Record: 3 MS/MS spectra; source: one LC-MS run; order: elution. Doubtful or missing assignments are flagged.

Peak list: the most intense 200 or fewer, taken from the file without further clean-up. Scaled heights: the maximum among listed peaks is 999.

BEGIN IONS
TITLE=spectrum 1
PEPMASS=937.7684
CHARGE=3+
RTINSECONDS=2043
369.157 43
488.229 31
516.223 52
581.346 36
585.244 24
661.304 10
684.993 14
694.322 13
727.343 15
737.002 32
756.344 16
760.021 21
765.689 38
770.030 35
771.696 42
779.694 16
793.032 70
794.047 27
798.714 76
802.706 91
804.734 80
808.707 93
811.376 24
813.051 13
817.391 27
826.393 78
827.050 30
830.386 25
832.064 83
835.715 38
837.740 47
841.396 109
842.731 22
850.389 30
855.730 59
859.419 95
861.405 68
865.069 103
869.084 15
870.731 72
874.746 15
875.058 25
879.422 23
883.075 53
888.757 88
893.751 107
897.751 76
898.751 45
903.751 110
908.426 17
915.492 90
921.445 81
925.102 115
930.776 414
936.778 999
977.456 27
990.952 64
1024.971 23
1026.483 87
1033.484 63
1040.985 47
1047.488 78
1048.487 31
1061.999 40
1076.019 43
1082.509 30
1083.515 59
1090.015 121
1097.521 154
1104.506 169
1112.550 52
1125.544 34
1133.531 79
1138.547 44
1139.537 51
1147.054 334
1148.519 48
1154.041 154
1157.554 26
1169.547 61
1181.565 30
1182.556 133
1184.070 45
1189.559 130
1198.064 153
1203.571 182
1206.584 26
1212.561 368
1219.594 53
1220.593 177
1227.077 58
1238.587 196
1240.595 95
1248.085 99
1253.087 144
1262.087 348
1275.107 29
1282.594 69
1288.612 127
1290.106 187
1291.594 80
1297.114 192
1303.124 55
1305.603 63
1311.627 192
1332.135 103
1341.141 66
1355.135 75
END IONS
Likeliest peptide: not identified

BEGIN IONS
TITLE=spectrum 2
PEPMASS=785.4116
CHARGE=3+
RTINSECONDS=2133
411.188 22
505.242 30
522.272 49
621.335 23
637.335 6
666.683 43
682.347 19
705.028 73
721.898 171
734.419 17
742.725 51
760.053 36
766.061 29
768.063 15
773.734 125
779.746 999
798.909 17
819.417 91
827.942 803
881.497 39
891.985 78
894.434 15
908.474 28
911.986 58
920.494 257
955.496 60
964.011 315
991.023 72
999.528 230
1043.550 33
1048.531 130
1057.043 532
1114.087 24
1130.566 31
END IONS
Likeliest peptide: none found

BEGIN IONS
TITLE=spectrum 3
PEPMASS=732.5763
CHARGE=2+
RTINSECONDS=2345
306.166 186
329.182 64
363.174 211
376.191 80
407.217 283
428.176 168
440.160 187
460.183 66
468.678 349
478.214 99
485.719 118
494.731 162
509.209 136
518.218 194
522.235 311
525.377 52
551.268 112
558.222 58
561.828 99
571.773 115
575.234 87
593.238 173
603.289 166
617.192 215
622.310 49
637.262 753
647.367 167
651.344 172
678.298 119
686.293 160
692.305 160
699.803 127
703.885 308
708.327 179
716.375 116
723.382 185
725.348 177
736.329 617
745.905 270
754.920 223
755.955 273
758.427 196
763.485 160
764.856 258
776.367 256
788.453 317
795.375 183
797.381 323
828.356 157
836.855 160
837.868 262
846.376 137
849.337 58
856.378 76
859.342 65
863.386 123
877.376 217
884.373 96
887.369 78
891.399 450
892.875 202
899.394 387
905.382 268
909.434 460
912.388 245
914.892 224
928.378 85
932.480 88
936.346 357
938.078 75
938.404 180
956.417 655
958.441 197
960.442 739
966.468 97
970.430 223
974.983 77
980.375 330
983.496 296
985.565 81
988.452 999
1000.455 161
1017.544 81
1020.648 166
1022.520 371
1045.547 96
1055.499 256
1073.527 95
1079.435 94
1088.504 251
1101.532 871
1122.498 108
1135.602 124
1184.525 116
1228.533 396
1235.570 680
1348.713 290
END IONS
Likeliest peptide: unassigned

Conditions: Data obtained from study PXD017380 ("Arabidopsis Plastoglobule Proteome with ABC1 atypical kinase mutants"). The origin of the sample is Arabidopsis thaliana. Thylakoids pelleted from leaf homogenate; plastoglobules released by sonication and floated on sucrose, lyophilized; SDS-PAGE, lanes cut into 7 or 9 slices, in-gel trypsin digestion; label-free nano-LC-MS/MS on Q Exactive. Recorded for this sample: strain: Col-0; time: 2.5 weeks growth; medium: soil, 16 hour photoperiod. The sample was digested using trypsin. Data acquired on Q Exactive.